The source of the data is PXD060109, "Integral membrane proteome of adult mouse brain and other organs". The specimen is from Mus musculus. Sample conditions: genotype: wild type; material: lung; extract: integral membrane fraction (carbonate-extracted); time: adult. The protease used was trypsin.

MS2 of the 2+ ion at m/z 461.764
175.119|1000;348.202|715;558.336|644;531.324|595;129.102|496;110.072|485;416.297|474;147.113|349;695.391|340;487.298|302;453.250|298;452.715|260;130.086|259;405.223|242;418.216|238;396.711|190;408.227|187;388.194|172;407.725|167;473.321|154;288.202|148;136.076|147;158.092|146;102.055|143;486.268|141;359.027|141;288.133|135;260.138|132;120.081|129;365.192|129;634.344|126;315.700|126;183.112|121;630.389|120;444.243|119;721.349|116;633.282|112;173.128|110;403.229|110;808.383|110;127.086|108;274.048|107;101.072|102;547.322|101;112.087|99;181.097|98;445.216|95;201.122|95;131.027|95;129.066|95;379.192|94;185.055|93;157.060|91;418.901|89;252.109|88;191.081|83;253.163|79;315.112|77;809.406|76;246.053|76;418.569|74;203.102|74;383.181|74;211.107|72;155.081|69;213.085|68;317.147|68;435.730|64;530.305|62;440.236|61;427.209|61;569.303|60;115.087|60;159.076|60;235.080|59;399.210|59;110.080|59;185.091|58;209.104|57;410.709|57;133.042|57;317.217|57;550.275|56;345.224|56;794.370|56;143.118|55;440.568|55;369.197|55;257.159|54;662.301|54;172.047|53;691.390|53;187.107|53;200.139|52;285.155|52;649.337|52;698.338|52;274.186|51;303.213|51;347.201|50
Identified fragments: immonium H (110.072), immonium R-NH3 (112.087), y1-NH3 (158.092), y1 (175.119), a2 (200.139), b2-NH3 (211.107), y2-NH3 (257.159), y2 (274.186), internal-ANV (285.155), y6(2+) (348.202), b3 (365.192), y7-NH3(2+) (396.711), y7(2+) (405.223), b4-H2O (418.216), precursor-NH3(2+) (453.250), y4 (487.298), b5 (550.275), y5 (558.336), b6 (649.337), y6 (695.391)
Proposed peptide: LNHANVVR
Chance of being right: 0.99
Chemical formula: C39H67N15O11
Intensity explained: 36%
Bonds covered: 7 of 7
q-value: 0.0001
Taxon: Mus musculus